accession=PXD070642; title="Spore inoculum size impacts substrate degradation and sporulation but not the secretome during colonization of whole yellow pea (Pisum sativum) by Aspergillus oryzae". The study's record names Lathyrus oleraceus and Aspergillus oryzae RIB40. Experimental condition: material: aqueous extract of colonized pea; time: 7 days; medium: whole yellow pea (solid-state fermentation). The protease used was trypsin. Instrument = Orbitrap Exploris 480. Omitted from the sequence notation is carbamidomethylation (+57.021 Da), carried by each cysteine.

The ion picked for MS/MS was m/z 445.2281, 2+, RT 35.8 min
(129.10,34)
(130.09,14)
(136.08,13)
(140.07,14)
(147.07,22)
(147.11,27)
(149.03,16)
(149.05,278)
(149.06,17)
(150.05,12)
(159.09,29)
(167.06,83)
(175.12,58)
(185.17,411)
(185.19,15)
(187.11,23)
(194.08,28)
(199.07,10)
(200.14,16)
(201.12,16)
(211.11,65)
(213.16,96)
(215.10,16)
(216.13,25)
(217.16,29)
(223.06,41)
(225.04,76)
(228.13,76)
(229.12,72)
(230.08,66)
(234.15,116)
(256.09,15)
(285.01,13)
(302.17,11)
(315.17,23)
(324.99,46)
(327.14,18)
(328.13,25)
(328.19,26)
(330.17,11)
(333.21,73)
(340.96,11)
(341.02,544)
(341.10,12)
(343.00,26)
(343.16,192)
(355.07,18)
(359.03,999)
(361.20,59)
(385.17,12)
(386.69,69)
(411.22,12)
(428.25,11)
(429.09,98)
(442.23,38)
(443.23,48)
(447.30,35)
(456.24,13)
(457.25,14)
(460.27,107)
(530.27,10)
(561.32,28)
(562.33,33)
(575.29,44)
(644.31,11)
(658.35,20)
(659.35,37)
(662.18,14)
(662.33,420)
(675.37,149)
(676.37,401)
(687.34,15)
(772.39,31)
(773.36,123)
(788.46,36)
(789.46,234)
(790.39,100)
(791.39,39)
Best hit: VQSDVWR
ID confidence: 0.99
Modified residues: none
Theoretical neutral mass: 888.4454 Da
Taxon: Aspergillus oryzae
Order taken from the database: V1-Q2
Peak annotations:
y5+ 662.33
y6-NH3+ 773.36
y3+ 460.27
b2+ 228.13
y6-H2O++ 386.69
b2-NH3+ 211.11
y2+ 361.20
y1+ 175.12
y3-NH3+ 443.23
y4+ 575.29
W immonium 159.09
b3+ 315.17
a2+ 200.14
y5-H2O+ 644.31